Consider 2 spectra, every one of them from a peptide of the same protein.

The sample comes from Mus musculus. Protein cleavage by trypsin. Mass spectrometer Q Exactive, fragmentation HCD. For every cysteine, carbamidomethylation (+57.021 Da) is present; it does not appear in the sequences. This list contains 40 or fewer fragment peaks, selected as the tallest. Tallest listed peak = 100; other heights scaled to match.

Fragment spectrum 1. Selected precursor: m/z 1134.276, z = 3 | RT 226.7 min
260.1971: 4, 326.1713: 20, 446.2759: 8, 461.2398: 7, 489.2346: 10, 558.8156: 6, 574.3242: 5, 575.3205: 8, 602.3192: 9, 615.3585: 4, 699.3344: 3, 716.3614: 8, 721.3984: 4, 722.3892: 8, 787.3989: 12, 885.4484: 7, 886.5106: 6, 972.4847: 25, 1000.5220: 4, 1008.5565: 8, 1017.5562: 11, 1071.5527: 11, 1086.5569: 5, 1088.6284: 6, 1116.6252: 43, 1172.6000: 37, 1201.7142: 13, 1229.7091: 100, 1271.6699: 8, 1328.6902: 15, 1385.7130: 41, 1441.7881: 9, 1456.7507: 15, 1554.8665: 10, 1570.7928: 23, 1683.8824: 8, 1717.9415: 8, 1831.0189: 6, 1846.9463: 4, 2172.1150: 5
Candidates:
1. IFLERNIMVIPDLYLNAGGVTVSYFEWLK, probability 99%
Peak annotations: y2+ (260.1971); y3+ (446.2759); y4+ (575.3205); y5+ (722.3892); y6+ (885.4484); y7+ (972.4847); y8+ (1071.5527); y9+ (1172.6000); y10+ (1271.6699); y11+ (1328.6902); y12+ (1385.7130); y13+ (1456.7507); y14+ (1570.7928); y15+ (1683.8824); y16+ (1846.9463); y19+ (2172.1150); y19++ (1086.5569); b7+ (886.5106); b8+ (1017.5562); b9+ (1116.6252); b9++ (558.8156); b10+ (1229.7091); b10++ (615.3585); b12+ (1441.7881); b12++ (721.3984); b13+ (1554.8665); b14+ (1717.9415); b15+ (1831.0189); b17++ (1008.5565); b8-NH3+ (1000.5220); a9+ (1088.6284); a10+ (1201.7142); int. IPD (326.1713); int. PDLY (489.2346); int. PDLYL (602.3192); int. PDLYLN (716.3614)

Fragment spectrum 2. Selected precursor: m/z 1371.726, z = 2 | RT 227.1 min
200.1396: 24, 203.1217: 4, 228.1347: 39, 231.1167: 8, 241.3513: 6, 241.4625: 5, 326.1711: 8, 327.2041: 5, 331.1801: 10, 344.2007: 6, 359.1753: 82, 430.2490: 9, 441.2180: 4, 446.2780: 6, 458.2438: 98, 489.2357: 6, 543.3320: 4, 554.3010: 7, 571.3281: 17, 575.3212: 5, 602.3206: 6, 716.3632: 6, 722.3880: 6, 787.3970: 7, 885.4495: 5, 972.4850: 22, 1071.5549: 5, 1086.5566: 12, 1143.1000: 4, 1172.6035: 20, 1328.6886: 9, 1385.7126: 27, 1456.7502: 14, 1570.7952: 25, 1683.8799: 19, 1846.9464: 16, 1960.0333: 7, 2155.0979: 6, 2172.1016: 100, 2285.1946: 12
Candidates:
1. NIMVIPDLYLNAGGVTVSYFEWLK, probability 90%
Peak annotations: y3+ (446.2780); y4+ (575.3212); y5+ (722.3880); y6+ (885.4495); y7+ (972.4850); y8+ (1071.5549); y9+ (1172.6035); y11+ (1328.6886); y12+ (1385.7126); y13+ (1456.7502); y14+ (1570.7952); y15+ (1683.8799); y16+ (1846.9464); y17+ (1960.0333); y19+ (2172.1016); y19++ (1086.5566); y20+ (2285.1946); y20++ (1143.1000); b2+ (228.1347); b3+ (359.1753); b4+ (458.2438); b5+ (571.3281); y19-NH3+ (2155.0979); b4-NH3+ (441.2180); b5-NH3+ (554.3010); a2+ (200.1396); a3+ (331.1801); a4+ (430.2490); a5+ (543.3320); int. MV-CO (203.1217); int. MV (231.1167); int. IPD (326.1711); int. IMV (344.2007); int. PDLY (489.2357); int. PDLYL (602.3206); int. PDLYLN (716.3632)

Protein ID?
Glutamate dehydrogenase 1, mitochondrial (Glud1, P26443).

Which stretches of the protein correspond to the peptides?
IFLERNIMVIPDLYLNAGGVTVSYFEWLK (416-444), NIMVIPDLYLNAGGVTVSYFEWLK (421-444).

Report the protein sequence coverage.
They account for 29 of the protein's 558 residues (5%).